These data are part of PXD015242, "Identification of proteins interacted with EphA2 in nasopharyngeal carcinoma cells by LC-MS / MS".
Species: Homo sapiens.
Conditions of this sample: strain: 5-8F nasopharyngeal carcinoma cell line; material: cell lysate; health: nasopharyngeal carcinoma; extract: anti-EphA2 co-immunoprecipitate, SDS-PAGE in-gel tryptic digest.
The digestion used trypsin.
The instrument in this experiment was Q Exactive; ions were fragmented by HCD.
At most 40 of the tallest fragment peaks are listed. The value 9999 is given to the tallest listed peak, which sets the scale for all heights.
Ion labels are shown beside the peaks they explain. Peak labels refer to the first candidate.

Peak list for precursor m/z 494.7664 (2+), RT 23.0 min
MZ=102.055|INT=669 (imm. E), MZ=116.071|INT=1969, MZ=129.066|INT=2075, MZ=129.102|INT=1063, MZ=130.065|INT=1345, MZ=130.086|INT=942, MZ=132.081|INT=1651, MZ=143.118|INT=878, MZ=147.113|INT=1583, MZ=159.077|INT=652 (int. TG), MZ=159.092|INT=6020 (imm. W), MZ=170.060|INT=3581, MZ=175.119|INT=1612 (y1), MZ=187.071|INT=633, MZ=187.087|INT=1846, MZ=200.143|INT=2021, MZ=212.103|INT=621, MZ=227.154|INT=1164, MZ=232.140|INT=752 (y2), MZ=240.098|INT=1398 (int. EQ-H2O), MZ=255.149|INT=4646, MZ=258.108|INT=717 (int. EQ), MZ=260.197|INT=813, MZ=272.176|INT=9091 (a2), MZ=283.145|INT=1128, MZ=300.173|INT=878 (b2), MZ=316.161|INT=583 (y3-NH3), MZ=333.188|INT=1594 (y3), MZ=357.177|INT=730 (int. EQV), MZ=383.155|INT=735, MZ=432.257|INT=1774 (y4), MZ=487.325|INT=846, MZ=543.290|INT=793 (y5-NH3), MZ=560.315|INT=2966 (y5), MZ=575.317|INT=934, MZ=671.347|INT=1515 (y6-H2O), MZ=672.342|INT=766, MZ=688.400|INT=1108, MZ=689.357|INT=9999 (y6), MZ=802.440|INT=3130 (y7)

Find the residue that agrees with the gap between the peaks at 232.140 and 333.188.
The spacing of 101.048 matches threonine (T), whose residue mass is 101.048.

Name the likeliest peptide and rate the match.
WIEQVTGR
Confidence: 99%

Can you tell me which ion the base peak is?
The ion y6 accounts for m/z 689.357: the last 6 residues (EQVTGR), charge 1+.

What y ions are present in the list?
y1, y2, y3, y4, y5, y6 and y7.

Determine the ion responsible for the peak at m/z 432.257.
At m/z 432.257: y4, corresponding to the last 4 residues (VTGR), charge 1+.